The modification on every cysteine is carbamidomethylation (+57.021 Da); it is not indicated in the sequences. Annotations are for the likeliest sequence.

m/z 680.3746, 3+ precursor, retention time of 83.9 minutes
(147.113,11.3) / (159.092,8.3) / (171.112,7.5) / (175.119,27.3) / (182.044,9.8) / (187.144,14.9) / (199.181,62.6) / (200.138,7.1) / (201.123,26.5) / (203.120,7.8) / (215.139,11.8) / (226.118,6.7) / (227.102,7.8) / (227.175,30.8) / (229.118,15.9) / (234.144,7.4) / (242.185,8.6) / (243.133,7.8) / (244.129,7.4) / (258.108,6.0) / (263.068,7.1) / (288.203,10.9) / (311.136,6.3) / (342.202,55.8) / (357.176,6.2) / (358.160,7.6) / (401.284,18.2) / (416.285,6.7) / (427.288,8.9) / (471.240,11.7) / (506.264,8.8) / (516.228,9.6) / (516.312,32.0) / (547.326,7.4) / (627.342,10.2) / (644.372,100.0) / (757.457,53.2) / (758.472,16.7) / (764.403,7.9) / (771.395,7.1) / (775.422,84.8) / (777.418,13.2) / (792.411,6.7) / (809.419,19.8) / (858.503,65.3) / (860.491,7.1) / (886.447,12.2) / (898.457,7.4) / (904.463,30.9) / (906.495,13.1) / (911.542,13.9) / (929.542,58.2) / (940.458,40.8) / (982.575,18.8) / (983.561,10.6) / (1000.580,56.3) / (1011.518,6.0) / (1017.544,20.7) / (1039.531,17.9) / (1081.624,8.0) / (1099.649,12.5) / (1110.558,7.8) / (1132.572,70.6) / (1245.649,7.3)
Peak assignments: 171.112 is int(VA); 175.119 is y1; 187.144 is int(TL-CO); 201.123 is int(DI-CO); 215.139 is int(TL); 226.118 is int(AAT-H2O); 229.118 is int(DI); 242.185 is b2; 244.129 is int(AAT); 258.108 is int(QE); 288.203 is y2; 357.176 is int(LQD); 401.284 is y3; 516.312 is y4; 627.342 is y5-NH3; 644.372 is y5; 757.457 is y6; 809.419 is b6; 858.503 is y7; 929.542 is y8; 940.458 is b7; 982.575 is y9-H2O; 983.561 is y9-NH3; 1000.580 is y9; 1039.531 is b8; 1081.624 is y10-H2O; 1099.649 is y10; 1110.558 is b9
Suggested sequence: LKQEYFMVAATLQDIIR - very high, 99%
PTMs: none; Chemical formula: C93H151N23O26S; Calculated monoisotopic mass: 2038.0921 Da; Mass error: +4.8 ppm; Intensity explained: 52%; Source protein: Alpha-1,4 glucan phosphorylase (100117812, A0A7M7H8P1); Neutral mass: 2038.102 Da; Order not fixed by the main ion series: L1-K2, Q3-F6
Probable second peptide in the scan: LLDIEPMMGVLK, 2+, precursor 679.88. Ions: 147.113 is y1; 227.175 is b2; 342.202 is b3; 416.285 is y4; 547.326 is y5; 775.422 is y7; 904.463 is y8; 1017.544 is y9; 1132.572 is y10; 1245.649 is y11

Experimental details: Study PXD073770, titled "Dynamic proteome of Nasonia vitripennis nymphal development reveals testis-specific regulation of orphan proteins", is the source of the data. Biological source: Nasonia vitripennis. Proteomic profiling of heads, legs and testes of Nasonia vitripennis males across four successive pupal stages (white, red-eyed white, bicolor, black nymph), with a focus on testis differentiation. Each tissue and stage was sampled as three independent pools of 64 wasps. Digest: trypsin. Instrument | Q Exactive HF.